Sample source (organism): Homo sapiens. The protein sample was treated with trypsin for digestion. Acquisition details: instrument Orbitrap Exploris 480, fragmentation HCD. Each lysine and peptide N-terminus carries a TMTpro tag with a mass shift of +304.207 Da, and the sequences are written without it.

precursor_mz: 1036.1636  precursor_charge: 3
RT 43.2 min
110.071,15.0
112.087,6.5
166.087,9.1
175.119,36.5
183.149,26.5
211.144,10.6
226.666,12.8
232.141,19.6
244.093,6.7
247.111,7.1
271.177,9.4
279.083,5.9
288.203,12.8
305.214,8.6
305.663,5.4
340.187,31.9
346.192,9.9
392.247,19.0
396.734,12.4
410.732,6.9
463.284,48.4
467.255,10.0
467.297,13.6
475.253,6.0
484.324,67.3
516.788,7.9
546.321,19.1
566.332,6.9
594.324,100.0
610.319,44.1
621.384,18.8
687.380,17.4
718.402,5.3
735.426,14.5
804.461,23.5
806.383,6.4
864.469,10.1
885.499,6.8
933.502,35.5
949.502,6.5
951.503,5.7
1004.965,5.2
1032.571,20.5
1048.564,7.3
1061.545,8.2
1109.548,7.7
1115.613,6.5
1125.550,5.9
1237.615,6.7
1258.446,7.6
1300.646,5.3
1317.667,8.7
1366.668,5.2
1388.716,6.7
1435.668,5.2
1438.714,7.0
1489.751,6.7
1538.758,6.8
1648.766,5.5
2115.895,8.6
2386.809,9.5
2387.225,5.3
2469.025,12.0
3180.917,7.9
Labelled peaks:
175.119 y1 +R
288.203 y2 +I
484.324 y4 +PV
621.384 y5 +H
735.426 y6 +N
864.469 y7 +E
1109.548 y9 +NM
1237.615 y10 +Q
392.247 b1 +S
463.284 b2 +A
594.324 b3 +M
804.461 b5 +PI
933.502 b6 +E
1032.571 b7 +V
271.177 y2-NH3
467.297 y4-NH3
718.402 y6-NH3
1115.613 b8-CH4SO
566.332 a3
183.149 int PI-CO
211.144 int PI
244.093 int NE
247.111 int VM(+15.99)
340.187 int PIE
110.071 imm H
112.087 imm R-NH3
305.214 tag ion
Peptide candidates:
- SAMPIEVM(+15.99)M(+15.99)NETAQQNMENHPVIR, probability 75%
- SAMPIEVMM(+15.99)NETAQQNM(+15.99)ENHPVIR, probability 15%
- SAMPIEVM(+15.99)MNETAQQNM(+15.99)ENHPVIR, probability 10%
Protein match: Cleavage stimulation factor subunit 1 (CSTF1, Q05048) | Organism: Homo sapiens | Neutral mass: 3105.469 Da